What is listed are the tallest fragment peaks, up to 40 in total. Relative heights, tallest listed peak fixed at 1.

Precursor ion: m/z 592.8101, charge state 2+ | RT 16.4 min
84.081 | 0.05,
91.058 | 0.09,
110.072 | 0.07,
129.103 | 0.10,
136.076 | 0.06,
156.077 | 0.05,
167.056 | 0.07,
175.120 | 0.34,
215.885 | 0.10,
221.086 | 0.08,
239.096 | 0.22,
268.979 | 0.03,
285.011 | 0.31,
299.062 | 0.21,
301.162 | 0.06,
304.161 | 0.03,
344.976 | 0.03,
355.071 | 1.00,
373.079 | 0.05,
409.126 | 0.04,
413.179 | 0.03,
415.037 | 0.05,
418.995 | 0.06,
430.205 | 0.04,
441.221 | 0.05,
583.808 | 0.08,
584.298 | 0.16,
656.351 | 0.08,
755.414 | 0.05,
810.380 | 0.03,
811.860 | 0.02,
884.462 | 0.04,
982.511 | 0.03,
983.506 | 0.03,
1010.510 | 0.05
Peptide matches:
1. SGREVSGHTVR (0.99)
PTMs: none
Theoretical neutral mass: 1183.6058 Da
Error: -0.1 ppm
Share of listed intensity explained: 28%
Observed mass: 1183.606 Da
Matched peaks: 110.072 [immonium H], 175.120 [y1], 301.162 [b3], 413.179 [b4-NH3], 430.205 [b4], 583.808 [p-H2O(2+)], 584.298 [p-NH3(2+)], 656.351 [y6], 755.414 [y7], 810.380 [b8], 884.462 [y8], 982.511 [a10], 1010.510 [b10]

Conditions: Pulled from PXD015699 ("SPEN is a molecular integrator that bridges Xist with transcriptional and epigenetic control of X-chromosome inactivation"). Species sampled: Mus musculus. Sample conditions: material: nuclear extract; extract: GFP-trap immunoprecipitate. For digestion, trypsin was used. Mass spectrometer Q Exactive HF-X, fragmentation HCD.